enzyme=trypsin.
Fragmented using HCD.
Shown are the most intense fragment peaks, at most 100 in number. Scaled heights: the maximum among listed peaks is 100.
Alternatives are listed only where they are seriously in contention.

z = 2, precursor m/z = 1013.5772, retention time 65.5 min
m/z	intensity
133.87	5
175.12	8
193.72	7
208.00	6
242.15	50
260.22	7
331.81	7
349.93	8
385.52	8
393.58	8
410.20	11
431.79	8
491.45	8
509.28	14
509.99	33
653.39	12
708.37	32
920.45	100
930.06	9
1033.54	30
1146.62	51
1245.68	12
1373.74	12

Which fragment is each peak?
175.12,y1+
242.15,b2+
653.39,b6+
708.37,y5+
920.45,y7+
1033.54,y8+
1146.62,y9+
1245.68,y10+
1373.74,y11+

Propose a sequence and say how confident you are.
IQLQGLQVLLPDYLQER
Conf.: very strong, 99%

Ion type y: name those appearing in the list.
y1, y5, y7, y8, y9, y10 and y11.